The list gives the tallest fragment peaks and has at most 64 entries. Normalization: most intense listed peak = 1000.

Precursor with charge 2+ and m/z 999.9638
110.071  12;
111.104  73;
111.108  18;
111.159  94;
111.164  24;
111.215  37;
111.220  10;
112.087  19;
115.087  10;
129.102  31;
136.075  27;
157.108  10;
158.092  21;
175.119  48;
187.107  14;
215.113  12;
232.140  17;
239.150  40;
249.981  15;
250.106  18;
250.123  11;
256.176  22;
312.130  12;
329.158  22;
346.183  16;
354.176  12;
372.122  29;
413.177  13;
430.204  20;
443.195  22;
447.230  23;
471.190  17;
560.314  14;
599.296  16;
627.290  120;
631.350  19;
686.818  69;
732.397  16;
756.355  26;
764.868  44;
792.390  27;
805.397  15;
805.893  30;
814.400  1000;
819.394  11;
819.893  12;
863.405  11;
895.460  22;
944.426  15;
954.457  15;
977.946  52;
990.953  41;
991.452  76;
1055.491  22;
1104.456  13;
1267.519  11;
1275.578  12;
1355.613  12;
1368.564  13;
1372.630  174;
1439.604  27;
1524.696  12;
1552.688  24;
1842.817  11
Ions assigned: 175.119 is y1, 232.140 is y2, 346.183 is y3, 447.230 is y4, 560.314 is y5, 631.350 is y6, 732.397 is y7, 895.460 is y8, 1055.491 is y9, 1275.578 is y11, 1372.630 is y12, 686.818 is y12(2+), 764.868 is y13(2+), 814.400 is y14(2+), 372.122 is b3, 471.190 is b4, 627.290 is b5, 944.426 is b8, 1104.456 is b9, 1267.519 is b10, 1368.564 is b11, 1439.604 is b12, 1552.688 is b13, 157.108 is y1-H2O, 158.092 is y1-NH3, 215.113 is y2-NH3, 329.158 is y3-NH3, 430.204 is y4-NH3, 1355.613 is y12-NH3, 756.355 is y13-NH3(2+), 805.397 is y14-H2O(2+), 805.893 is y14-NH3(2+), 863.405 is y15-NH3(2+), 443.195 is a4, 599.296 is a5, 1524.696 is a13, 990.953 is p-H2O(2+), 991.452 is p-NH3(2+), 256.176 is int. VR, 112.087 is imm R-NH3, 136.075 is imm Y
Sequences that fit:
  C(+39.99)IDVRPGYC(+57.02)YTALTNGR | moderate

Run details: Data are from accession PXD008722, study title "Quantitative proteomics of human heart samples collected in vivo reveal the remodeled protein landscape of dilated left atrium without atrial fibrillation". Derived from Homo sapiens. Experimental condition: material: right atrium biopsy; clinical group: mitral valve regurgitation; fraction: 3. Proteins were proteolysed with trypsin. Instrument: Q Exactive; fragmentation: HCD.